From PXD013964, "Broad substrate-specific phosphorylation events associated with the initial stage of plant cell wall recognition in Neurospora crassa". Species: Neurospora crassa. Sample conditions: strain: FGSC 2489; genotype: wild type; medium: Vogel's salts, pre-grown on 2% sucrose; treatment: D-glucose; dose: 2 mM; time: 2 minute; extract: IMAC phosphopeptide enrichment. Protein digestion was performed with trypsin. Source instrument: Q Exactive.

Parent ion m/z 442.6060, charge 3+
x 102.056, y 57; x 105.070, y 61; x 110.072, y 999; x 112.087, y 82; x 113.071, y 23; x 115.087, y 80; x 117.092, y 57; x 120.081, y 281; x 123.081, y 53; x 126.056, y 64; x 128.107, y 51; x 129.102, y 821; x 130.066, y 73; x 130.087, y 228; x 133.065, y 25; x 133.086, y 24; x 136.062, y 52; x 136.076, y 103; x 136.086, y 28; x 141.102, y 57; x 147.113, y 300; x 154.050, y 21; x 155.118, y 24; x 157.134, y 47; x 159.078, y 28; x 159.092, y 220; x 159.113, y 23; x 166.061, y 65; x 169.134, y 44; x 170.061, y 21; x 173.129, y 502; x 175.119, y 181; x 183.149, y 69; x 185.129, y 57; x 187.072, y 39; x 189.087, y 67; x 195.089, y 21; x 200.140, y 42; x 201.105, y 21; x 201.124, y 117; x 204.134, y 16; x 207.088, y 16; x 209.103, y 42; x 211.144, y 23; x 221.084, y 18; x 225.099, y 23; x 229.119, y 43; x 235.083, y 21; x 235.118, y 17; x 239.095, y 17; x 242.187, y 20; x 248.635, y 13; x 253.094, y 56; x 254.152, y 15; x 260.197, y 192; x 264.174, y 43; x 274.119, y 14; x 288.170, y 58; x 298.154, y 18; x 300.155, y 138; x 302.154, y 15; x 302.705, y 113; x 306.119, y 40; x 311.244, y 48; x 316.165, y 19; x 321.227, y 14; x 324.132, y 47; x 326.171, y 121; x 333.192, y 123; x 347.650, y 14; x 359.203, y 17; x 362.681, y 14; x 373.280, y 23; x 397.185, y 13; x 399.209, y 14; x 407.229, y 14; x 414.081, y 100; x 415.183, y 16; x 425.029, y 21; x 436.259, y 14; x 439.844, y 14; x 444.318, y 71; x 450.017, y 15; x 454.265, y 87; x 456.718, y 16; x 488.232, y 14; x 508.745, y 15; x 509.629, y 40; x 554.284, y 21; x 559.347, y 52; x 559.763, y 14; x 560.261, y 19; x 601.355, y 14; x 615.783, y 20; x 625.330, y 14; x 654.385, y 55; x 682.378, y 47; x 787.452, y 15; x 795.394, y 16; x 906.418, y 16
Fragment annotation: y(1) at 147.11; y(2) at 260.20; y(3) at 373.28; y(4) at 444.32; y(5) at 559.35; y(7) at 787.45; b(2) at 201.12; b(6) at 654.39; y(1)-H2O at 129.10; y(1)-NH3 at 130.09; y(2)-H2O at 242.19; a(2) at 173.13; LDA internal at 300.16; PLD internal at 326.17; DLDA internal at 415.18; KPLD internal at 454.27; PLDLD internal at 554.28
Matches: {"SIKPLDLDAILK": "99%"}
PTMs: none | Chemical formula: C61H108N14O18 | Mass error: -0.3 ppm | Backbone bonds with an ion: 8 of 11 | Species: Neurospora crassa | Measured neutral mass: 1324.796 Da